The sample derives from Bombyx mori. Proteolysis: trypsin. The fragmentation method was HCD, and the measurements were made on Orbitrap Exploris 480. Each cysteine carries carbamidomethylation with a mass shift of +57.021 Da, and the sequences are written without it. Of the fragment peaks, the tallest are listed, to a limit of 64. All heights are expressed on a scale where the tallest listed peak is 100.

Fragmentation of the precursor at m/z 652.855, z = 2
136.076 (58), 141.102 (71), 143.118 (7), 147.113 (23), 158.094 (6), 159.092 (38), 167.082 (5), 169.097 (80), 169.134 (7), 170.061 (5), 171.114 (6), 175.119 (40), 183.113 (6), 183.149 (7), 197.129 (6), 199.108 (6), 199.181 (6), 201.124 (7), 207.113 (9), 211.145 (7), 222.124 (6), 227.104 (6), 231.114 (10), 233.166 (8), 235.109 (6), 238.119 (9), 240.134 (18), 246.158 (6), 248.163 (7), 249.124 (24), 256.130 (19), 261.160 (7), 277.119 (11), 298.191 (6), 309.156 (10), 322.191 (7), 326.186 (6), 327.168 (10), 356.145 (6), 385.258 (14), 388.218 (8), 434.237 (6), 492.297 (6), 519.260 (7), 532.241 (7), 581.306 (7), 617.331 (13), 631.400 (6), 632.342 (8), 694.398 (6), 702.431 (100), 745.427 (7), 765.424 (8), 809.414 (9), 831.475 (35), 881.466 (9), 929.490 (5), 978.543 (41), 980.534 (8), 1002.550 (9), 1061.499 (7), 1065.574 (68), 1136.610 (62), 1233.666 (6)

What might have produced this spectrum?
1. APASFEPLFVAR | 99%

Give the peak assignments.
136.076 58 unassigned
141.102 71 a2
143.118 7 internal-VA-CO
147.113 23 unassigned
158.094 6 y1-NH3
159.092 38 unassigned
167.082 5 unassigned
169.097 80 b2
169.134 7 unassigned
170.061 5 unassigned
171.114 6 internal-VA
175.119 40 y1
183.113 6 unassigned
183.149 7 internal-PL-CO
197.129 6 unassigned
199.108 6 internal-EP-CO
199.181 6 unassigned
201.124 7 unassigned
207.113 9 internal-SF-CO
211.145 7 internal-PL
222.124 6 b3-H2O
227.104 6 internal-EP
231.114 10 unassigned
233.166 8 internal-LF-CO
235.109 6 internal-SF
238.119 9 internal-PAS-H2O
240.134 18 b3
246.158 6 y2
248.163 7 unassigned
249.124 24 unassigned
256.130 19 internal-PAS
261.160 7 internal-LF
277.119 11 unassigned
298.191 6 unassigned
309.156 10 b4-H2O
322.191 7 unassigned
326.186 6 unassigned
327.168 10 b4
356.145 6 unassigned
385.258 14 unassigned
388.218 8 unassigned
434.237 6 unassigned
492.297 6 y4
519.260 7 unassigned
532.241 7 internal-PASFE
581.306 7 unassigned
617.331 13 y11^2
631.400 6 unassigned
632.342 8 unassigned
694.398 6 unassigned
702.431 100 y6
745.427 7 unassigned
765.424 8 unassigned
809.414 9 unassigned
831.475 35 y7
881.466 9 unassigned
929.490 5 unassigned
978.543 41 y8
980.534 8 unassigned
1002.550 9 unassigned
1061.499 7 unassigned
1065.574 68 y9
1136.610 62 y10
1233.666 6 y11
Likely also present: EFLDGGEFDHDLFTSAR [z=3] - 277.12: b2 | 434.24: y4 | 581.31: y5 | 809.41: y7 | 1061.50: y9